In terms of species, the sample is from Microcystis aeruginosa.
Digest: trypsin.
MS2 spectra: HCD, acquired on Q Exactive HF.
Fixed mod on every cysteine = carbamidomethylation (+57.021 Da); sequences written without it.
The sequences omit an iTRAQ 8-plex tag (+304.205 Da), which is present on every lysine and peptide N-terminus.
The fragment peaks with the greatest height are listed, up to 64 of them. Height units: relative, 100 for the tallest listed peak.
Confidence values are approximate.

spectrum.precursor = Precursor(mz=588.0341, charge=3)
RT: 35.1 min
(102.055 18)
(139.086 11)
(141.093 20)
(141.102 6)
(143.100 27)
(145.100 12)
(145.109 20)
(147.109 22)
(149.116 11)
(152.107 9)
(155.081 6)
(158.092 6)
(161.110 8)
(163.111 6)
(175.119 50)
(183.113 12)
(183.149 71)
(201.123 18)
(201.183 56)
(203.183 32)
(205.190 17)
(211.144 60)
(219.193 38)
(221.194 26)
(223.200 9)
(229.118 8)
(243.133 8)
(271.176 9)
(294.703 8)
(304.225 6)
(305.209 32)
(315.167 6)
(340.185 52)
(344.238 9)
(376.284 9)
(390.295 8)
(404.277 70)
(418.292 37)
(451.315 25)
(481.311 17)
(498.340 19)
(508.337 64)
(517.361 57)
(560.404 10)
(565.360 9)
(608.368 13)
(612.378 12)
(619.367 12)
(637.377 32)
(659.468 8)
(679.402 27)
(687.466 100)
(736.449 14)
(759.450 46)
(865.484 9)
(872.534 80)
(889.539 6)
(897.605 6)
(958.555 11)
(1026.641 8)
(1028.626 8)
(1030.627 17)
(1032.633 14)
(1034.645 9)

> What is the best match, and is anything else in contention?
VLAVPLEVEGK
Certainty: high

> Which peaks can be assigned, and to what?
{"102.06": "imm. E", "305.21": "intact tag", "340.19": "internal PLE", "376.28": "a_1", "404.28": "b_1", "451.32": "y_1", "508.34": "y_2", "517.36": "b_2", "560.40": "a_3", "619.37": "y_3-H2O", "637.38": "y_3", "659.47": "a_4", "687.47": "b_4", "736.45": "y_4", "865.48": "y_5", "897.61": "b_6", "1026.64": "b_7"}

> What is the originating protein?
Diaminopimelate epimerase (dapF, B0JJ58), residues 143 to 153.

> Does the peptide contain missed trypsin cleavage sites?
No.